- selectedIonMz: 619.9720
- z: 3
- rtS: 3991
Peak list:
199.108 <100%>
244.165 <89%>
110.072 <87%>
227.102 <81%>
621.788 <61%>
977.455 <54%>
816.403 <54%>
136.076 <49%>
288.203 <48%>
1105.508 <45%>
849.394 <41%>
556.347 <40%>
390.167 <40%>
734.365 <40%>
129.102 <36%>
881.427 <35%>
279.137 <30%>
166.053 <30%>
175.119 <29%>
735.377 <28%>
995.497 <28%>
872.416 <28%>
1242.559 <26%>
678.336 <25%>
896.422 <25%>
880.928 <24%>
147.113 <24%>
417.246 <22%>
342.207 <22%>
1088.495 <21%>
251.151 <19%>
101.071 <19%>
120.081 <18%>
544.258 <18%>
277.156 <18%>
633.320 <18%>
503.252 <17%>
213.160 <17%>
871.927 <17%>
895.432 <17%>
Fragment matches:
imm. Q 101.07
imm. H 110.07
imm. Y 136.08
y1 175.12
a2 199.11
b2 227.10
int. LH 251.15
int. YL 277.16
y2 288.20
b3 390.17
y3 417.25
b4 503.25
y9-H2O++ 544.26
y10++ 621.79
y5 633.32
y11++ 678.34
y6 734.37
b6-H2O 735.38
y13++ 816.40
y7 849.39
y14-H2O++ 871.93
y14-NH3++ 872.42
y14++ 880.93
y14++ M+1 881.43
y8 977.46
y9-NH3 1088.50
y9 1105.51
y10 1242.56
Candidates:
1. PEYLLHQQDTTDEIR	very high
Chemical formula: C80H124N22O29 | Error: +2.0 ppm | Bond coverage: 13 of 14 | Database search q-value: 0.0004 | Measured neutral mass: 1856.894 Da | Residues the ladder does not order: T11-D12

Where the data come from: The digest was prepared with trypsin. Fragmentation method: HCD.